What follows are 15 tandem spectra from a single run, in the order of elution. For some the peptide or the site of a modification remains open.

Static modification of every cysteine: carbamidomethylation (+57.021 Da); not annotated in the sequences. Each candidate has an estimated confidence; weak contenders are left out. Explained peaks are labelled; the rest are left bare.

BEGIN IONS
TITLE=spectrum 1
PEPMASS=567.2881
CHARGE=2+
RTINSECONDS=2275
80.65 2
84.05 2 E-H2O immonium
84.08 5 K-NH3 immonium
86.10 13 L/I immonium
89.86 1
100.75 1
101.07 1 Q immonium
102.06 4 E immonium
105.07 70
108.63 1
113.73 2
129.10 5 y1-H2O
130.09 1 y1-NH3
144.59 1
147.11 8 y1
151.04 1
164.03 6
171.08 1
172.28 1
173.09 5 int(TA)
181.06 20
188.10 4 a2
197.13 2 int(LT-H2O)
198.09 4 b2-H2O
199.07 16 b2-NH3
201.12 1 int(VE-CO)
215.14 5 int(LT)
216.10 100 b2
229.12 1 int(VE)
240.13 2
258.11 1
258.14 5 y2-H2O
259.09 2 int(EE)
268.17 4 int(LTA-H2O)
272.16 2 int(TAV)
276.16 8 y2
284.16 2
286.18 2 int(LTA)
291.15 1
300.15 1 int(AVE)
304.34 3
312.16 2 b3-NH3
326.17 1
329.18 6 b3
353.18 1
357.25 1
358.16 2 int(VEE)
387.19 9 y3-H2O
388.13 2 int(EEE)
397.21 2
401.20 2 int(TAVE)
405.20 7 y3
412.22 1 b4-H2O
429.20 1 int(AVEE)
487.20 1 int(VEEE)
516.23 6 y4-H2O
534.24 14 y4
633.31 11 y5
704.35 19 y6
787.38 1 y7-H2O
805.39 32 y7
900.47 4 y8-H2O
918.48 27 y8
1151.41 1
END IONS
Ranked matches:
  SQLTAVEEEK - 0.99
Order not shown by the fragments: S1-Q2

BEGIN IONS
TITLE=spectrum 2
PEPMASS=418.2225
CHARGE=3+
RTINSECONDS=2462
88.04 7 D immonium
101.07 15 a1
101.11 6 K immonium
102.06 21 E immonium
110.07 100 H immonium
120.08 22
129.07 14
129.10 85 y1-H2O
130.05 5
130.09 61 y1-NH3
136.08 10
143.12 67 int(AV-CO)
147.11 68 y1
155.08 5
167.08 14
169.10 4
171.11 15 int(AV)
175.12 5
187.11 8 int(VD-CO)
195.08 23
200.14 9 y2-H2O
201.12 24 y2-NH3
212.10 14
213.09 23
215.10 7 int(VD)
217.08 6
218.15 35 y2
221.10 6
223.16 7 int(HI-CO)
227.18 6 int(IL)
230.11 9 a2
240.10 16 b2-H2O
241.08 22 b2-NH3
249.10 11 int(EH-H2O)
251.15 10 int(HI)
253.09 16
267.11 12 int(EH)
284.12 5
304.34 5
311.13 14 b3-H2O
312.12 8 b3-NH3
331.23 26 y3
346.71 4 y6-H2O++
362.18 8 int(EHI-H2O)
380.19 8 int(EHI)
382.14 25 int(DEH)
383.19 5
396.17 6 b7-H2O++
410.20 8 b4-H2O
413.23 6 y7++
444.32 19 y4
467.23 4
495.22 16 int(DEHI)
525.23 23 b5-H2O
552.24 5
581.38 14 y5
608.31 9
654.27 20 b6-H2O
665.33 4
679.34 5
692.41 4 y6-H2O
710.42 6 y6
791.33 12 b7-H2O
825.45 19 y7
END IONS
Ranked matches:
  QEAVDEHILAK - 0.99
Order not shown by the fragments: Q1-V4

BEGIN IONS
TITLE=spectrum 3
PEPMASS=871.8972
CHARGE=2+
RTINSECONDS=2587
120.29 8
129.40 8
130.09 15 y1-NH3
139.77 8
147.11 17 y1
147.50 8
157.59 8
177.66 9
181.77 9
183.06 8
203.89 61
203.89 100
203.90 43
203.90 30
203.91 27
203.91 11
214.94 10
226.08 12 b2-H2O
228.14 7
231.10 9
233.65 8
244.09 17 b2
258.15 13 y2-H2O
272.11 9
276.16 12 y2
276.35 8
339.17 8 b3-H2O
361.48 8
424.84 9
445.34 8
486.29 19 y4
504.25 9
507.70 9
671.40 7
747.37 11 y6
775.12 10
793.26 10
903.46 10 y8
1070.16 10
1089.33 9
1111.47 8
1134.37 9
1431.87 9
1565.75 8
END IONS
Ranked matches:
  ENICEGHGVTCPLEK - 0.90
Order not shown by the fragments: E1-N2, I3-H7, G8-V9, T10-C11, P12-L13

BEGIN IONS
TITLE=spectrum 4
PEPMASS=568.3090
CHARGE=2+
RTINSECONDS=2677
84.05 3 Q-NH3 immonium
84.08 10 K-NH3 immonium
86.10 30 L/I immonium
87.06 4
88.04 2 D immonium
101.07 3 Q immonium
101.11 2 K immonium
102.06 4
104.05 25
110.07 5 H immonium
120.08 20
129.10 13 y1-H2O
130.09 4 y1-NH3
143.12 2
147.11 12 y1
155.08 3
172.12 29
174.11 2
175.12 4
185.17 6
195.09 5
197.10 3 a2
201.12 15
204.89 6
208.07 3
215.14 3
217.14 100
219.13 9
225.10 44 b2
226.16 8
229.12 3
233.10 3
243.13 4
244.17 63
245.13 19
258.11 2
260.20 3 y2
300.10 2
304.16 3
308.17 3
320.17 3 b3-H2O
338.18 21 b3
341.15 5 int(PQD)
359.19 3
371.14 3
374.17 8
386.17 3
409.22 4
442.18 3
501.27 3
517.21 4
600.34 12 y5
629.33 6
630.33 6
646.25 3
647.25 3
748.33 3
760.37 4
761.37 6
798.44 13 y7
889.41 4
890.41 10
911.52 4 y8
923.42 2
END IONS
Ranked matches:
  SHLPTPQDLK - 0.99
Order not shown by the fragments: S1-H2, P4-T5, P6-D8
Probable second peptide in the scan: MIEMGAAADPK/2 at m/z 567.27, with y2 244.17, b2 245.13, y3 359.19, b3 374.17, y5 501.27, y7 629.33, y8 760.37, y9 889.41

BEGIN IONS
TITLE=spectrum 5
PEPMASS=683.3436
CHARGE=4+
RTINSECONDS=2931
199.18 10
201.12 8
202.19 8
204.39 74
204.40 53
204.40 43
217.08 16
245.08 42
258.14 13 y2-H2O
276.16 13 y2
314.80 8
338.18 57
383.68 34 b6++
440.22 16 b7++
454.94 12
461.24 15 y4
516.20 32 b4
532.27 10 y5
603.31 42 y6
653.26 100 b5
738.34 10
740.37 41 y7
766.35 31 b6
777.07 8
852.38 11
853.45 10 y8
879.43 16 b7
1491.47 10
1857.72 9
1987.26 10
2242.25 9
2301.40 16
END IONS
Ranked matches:
  ERDDHLLLAENDKQEALHAAANEK - 0.90
Order not shown by the fragments: E1-D4, L8-A16, A21-N22, E23-K24

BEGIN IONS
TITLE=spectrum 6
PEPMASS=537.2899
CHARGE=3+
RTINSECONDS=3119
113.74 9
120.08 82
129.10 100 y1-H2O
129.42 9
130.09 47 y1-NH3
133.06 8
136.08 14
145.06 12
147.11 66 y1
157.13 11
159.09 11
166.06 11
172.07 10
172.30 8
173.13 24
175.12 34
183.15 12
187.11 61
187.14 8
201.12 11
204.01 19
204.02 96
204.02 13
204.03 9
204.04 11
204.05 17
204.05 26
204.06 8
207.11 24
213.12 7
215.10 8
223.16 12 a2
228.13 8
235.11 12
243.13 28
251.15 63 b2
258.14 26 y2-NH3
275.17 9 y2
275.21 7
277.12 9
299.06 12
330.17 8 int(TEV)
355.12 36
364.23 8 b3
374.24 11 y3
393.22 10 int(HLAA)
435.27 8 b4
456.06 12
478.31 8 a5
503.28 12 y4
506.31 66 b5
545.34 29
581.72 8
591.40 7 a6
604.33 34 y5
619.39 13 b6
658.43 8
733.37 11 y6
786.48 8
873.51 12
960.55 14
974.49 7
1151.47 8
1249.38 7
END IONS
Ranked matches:
  LHLAALSGNETEVQK - 0.99
Order not shown by the fragments: L1-H2, S7-N9

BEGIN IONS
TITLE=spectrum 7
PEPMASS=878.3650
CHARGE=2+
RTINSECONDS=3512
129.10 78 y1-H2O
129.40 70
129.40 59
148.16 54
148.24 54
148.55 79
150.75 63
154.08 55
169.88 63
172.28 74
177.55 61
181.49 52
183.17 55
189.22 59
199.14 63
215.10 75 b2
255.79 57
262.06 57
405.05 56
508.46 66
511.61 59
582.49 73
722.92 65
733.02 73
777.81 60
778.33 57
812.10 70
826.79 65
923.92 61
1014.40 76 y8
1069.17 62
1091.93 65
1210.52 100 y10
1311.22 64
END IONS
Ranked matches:
  VDDESPVGDQFCMEK - 0.60

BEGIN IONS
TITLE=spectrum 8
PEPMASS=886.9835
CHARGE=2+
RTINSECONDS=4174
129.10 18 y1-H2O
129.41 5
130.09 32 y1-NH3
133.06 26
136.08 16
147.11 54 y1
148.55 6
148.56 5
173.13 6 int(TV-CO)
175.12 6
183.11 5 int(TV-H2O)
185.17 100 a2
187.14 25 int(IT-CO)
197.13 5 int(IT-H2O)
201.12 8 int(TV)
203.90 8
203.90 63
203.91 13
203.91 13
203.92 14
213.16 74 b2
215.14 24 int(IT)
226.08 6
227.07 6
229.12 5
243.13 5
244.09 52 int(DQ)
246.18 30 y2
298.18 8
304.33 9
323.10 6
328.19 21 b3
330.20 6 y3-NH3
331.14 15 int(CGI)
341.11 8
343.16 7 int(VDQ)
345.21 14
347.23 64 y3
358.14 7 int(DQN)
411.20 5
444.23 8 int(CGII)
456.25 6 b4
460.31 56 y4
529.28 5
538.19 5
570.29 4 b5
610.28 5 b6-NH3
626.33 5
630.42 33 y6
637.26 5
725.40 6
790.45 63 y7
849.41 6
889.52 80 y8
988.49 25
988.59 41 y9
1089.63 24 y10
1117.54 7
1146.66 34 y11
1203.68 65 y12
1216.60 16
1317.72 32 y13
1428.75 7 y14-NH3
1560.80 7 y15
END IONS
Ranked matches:
  LVDQNGGTVVCGIITVK - 0.99
Order not shown by the fragments: L1-V2, G12-I13

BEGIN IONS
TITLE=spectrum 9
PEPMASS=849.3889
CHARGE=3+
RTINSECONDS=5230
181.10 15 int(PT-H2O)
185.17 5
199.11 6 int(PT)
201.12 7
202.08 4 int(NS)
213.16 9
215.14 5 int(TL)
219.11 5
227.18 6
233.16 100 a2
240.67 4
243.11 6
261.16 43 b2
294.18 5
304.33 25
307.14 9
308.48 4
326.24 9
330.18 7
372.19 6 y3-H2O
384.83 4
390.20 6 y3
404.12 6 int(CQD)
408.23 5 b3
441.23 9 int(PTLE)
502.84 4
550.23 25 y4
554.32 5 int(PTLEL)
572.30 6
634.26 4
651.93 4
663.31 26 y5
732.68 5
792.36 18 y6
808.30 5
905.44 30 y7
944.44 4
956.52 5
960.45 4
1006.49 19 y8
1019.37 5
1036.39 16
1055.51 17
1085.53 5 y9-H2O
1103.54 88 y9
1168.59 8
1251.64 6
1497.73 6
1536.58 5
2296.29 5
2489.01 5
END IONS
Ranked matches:
  FIFGGCQGNSNNFPTLELCQDK - 0.90
Order not shown by the fragments: F1-I2, G4-F13, Q20-K22

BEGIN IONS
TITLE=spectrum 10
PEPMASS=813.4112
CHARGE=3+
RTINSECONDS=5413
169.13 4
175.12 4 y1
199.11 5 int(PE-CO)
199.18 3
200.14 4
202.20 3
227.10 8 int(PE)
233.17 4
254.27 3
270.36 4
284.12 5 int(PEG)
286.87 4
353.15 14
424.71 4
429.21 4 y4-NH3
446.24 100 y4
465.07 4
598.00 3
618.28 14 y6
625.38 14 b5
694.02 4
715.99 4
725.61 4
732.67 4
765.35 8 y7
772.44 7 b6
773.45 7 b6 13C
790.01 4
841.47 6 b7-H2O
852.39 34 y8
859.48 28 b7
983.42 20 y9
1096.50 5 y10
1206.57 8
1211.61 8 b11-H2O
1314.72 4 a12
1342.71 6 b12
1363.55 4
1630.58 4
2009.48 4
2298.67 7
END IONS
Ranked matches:
  RQIQVFSPEGSLLMSFGDPSSR - 0.90
Order not shown by the fragments: R1-V5, P8-L12, G17-D18, P19-S21

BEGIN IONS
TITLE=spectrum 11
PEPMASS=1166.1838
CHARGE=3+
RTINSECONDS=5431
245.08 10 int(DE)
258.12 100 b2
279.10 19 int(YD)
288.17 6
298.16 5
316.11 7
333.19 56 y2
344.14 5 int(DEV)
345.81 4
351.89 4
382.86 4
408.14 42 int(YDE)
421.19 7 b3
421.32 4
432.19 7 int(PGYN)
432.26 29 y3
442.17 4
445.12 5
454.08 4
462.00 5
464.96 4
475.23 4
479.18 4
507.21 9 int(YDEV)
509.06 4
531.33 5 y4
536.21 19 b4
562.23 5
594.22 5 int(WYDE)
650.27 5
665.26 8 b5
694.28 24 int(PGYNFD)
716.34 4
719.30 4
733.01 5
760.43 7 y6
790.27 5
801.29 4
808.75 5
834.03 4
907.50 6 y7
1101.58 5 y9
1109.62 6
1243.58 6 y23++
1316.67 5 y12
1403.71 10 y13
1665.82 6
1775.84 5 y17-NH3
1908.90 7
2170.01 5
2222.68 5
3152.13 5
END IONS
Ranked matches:
  AWYDEVCSPGYNFDQGGFSGGTGHFTQVVWK - 0.90
Order not shown by the fragments: A1-W2, V6-S8, P9-F18, G20-T22, G23-H24, T26-Q27, W30-K31

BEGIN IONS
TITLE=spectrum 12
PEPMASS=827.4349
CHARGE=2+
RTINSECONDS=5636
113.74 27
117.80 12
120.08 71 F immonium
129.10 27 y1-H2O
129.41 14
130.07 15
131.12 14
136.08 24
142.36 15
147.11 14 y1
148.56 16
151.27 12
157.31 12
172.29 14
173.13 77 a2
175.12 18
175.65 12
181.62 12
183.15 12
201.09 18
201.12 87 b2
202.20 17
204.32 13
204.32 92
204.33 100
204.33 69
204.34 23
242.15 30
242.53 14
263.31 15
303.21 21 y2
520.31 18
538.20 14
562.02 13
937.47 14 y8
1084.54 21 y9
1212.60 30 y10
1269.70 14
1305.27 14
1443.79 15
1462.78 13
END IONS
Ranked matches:
  SILQQFSDFLGDRK - 0.90
Order not shown by the fragments: S1-I2, L3-Q4, S7-D12

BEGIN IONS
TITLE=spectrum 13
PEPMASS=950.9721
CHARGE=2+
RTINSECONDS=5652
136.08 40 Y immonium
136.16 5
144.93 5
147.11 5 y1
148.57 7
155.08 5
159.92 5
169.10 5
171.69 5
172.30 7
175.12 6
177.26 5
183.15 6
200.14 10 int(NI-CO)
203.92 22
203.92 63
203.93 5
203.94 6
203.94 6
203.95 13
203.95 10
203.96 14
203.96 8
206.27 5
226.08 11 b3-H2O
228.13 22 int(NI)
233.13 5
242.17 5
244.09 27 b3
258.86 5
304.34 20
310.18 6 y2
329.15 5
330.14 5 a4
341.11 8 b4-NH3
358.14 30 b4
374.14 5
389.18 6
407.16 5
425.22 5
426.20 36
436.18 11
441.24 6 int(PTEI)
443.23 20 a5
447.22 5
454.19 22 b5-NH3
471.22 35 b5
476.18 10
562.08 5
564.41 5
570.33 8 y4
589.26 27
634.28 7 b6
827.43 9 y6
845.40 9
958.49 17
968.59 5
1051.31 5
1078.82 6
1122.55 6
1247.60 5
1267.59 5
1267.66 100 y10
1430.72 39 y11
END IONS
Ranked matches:
  GGENIYPTEIEQFLYK - 0.99
Order not shown by the fragments: G1-E3, P7-I10, E11-Q12, F13-L14

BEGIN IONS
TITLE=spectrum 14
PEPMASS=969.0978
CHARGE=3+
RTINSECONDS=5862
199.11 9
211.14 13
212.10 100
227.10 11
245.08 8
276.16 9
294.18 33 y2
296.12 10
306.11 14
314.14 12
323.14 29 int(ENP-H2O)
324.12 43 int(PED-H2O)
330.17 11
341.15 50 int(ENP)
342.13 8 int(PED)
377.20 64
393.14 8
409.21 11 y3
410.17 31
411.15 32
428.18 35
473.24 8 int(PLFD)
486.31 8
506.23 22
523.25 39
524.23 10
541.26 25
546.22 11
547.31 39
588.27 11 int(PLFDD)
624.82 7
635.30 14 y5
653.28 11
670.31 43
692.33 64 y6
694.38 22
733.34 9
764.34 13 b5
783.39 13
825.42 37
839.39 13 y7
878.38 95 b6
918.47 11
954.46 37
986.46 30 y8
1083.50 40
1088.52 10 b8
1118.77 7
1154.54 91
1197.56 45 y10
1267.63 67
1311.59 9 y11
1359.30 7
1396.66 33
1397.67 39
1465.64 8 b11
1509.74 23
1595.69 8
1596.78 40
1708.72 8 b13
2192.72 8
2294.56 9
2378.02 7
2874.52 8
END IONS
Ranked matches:
  EREYWNPLFDDENPNFFGPEDFK - 0.99
Order not shown by the fragments: E1-W5, P7-L8, F9-D11, P14-N15, P19-E20, F22-K23

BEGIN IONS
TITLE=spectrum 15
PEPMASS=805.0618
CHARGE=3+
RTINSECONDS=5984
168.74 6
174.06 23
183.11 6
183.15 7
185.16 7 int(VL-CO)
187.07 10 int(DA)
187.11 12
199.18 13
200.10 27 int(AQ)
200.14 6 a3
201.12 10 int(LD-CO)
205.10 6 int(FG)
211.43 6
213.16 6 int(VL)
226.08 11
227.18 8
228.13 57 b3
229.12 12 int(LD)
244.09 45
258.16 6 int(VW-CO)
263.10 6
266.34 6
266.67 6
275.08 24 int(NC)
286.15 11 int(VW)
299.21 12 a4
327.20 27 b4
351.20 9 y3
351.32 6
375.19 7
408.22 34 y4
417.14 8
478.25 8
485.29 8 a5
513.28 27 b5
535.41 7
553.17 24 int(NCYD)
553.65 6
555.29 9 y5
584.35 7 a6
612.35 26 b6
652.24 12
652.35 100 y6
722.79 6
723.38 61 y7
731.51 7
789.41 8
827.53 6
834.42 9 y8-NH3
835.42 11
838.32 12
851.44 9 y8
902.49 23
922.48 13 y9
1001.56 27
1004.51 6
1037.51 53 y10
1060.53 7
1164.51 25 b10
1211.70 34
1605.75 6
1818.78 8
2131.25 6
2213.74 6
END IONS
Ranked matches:
  AGVVWVNCYDVLDAQAPFGGFK - 0.99
Order not shown by the fragments: A1-V3, N7-D10, V11-L12, G20-K22

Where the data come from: Digestion: trypsin. Spectra were acquired on Q Exactive.